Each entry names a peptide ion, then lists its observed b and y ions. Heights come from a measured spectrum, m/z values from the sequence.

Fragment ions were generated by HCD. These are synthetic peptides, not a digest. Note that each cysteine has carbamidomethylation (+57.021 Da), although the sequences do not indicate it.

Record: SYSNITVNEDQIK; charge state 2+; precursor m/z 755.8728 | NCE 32
(147.113 10.0%) [y1]
(251.103 44.0%) [b2]
(260.197 6.0%) [y2]
(338.135 10.0%) [b3]
(388.255 11.0%) [y3]
(452.178 9.0%) [b4]
(503.282 16.0%) [y4]
(565.262 12.0%) [b5]
(632.325 8.0%) [y5]
(746.368 47.0%) [y6]
(845.436 32.0%) [y7]
(946.484 100.0%) [y8]
(1059.568 19.0%) [y9]
(1173.611 9.0%) [y10]
(1260.643 19.0%) [y11]

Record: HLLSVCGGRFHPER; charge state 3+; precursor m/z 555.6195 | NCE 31
(175.119 10.0%) [y1]
(251.150 32.0%) [b2]
(364.234 2.0%) [b3]
(401.214 3.0%) [y3]
(538.273 2.0%) [y4]
(558.262 2.0%) [y9++]
(607.796 2.0%) [y10++]
(632.822 1.0%) [b11++]
(651.312 23.0%) [y11++]
(685.342 2.0%) [y5]
(707.854 100.0%) [y12++]
(745.870 3.0%) [b13++]
(764.396 43.0%) [y13++]

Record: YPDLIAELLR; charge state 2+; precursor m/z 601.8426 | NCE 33
(175.119 10.0%) [y1]
(261.123 12.0%) [b2]
(288.203 4.0%) [y2]
(376.150 24.0%) [b3]
(401.287 10.0%) [y3]
(489.234 14.0%) [b4]
(520.311 73.0%) [y9++]
(530.330 18.0%) [y4]
(601.367 100.0%) [y5]
(714.451 68.0%) [y6]
(827.535 38.0%) [y7]
(942.562 70.0%) [y8]
(1039.615 24.0%) [y9]

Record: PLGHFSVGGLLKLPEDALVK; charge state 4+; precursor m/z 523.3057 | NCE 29
(147.113 21.0%) [y1]
(203.116 4.0%) [b4++]
(211.144 5.0%) [b2]
(246.181 8.0%) [y2]
(276.650 14.0%) [b5++]
(320.166 31.0%) [b6++]
(369.700 5.0%) [b7++]
(386.216 48.0%) [y7++]
(398.211 6.0%) [b8++]
(405.224 25.0%) [b4]
(426.722 6.0%) [b9++]
(430.302 10.0%) [y4]
(440.599 15.0%) [b13+++]
(442.758 8.0%) [y8++]
(483.264 15.0%) [b10++]
(506.806 4.0%) [y9++]
(545.329 4.0%) [y5]
(552.293 7.0%) [b5]
(554.307 3.0%) [b16+++]
(563.348 8.0%) [y10++]
(608.352 3.0%) [y17+++]
(627.359 11.0%) [y18+++]
(639.325 16.0%) [b6]
(648.400 12.0%) [y12++]
(660.395 7.0%) [b13++]
(665.054 17.0%) [y19+++]
(674.372 8.0%) [y6]
(676.911 61.0%) [y13++]
(726.445 23.0%) [y14++]
(738.393 7.0%) [b7]
(769.961 14.0%) [y15++]
(771.425 100.0%) [y7]
(773.443 5.0%) [b15++]
(843.495 6.0%) [y16++]
(852.436 16.0%) [b9]
(866.475 10.0%) [b17++]
(884.509 22.0%) [y8]
(965.520 23.0%) [b10]
(1012.604 10.0%) [y9]
(1078.604 14.0%) [b11]